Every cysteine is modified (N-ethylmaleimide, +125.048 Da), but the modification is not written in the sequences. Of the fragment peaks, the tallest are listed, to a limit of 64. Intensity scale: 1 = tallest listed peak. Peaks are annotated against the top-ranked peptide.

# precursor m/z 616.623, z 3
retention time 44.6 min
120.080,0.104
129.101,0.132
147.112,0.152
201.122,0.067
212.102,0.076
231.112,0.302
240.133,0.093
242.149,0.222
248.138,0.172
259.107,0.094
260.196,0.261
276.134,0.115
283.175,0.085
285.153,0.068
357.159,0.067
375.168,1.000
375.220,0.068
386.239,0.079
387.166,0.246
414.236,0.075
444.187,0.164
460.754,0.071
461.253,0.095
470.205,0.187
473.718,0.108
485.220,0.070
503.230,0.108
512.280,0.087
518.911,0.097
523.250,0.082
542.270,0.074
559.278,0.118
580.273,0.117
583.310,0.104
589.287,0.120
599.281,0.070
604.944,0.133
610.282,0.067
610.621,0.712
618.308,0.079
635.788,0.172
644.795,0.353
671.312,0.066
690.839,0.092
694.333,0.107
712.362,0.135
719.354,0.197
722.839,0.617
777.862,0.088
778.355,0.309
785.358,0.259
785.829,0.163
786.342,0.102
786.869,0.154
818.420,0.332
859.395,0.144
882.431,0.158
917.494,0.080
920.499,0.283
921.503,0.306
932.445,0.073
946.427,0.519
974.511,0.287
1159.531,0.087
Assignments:
- p-H2O 3+, 610.621
- y13 2+, 722.839
- y8, 946.427
- y11 2+, 644.795
- y14-NH3 2+, 778.355
- y2, 260.196
- b7-H2O, 785.358
- b3-NH3, 387.166
- a2, 248.138
- y11-H2O 2+, 635.788
- b4-NH3, 444.187
- b14-H2O 2+, 785.829
- y8-CH4SO, 882.431
- y14 2+, 786.869
- y1, 147.112
- y7, 859.395
- y6, 712.362
- y1-H2O, 129.101
- y10 2+, 580.273
- b2, 276.134
- y8 2+, 473.718
- y12 2+, 694.333
- immonium F, 120.080
- b7-NH3, 786.342
- b2-NH3, 259.107
- y13-CH4SO 2+, 690.839
- y14-H2O 2+, 777.862
- y10, 1159.531
- y4, 512.280
- y9 2+, 523.250
- b5-H2O, 542.270
- internal QGV, 285.153
- y3, 375.220
- b6-H2O, 671.312
Match: QFQGVENVSM[Oxidation]EAHDLK
Posterior probability: 99%
Elemental formula: C78H122N22O28S | Monoisotopic mass: 1846.8520 Da | Explained intensity: 56% | Cleavages seen: 13 of 15 | Precursor neutral mass: 1846.847 Da

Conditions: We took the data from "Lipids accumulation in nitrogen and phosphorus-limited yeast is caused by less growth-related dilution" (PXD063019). Organisms in this study: Yarrowia lipolytica and Rhodotorula toruloides. Experimental condition: strain: IFO0880; material: cells; method: label-free data-dependent acquisition, Orbitrap Fusion Lumos. The digesting enzyme was trypsin. Spectra were acquired by HCD fragmentation.